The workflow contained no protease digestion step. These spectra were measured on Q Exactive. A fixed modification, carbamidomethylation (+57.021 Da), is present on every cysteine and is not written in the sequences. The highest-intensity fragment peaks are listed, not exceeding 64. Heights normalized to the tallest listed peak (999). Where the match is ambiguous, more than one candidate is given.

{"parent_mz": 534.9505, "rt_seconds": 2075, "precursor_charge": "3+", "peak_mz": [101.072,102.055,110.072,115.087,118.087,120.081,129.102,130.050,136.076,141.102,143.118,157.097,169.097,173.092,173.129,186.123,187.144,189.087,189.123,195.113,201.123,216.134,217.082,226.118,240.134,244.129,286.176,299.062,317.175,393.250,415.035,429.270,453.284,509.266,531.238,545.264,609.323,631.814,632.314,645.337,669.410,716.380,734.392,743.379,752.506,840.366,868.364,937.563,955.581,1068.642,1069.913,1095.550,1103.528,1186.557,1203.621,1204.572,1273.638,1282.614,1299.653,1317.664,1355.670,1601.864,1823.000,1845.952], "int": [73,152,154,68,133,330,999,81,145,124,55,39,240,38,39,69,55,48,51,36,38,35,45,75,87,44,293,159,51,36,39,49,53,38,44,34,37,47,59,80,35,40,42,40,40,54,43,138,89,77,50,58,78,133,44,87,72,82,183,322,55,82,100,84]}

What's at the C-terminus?
Valine, written V.

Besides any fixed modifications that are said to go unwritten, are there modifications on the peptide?
No, none.

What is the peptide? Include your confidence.
SEKGESSGKNVTLPAV
Estimated probability: 99%
Other possibilities: none in contention

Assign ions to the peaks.
E immonium: 102.055
y1: 118.087
b3++: 173.092
a2: 189.087
y2: 189.123
b2: 217.082
y3: 286.176
b5: 531.238
b15++: 743.379
b11: 1103.528
b12-H2O: 1186.557
b12: 1204.572
b13-H2O: 1299.653
b13: 1317.664

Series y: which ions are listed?
y1, y2 and y3.

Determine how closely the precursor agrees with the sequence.
Computed m/z 534.9493, giving +2.2 ppm error.

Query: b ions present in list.
b2, b3, b5, b11, b12, b13 and b15.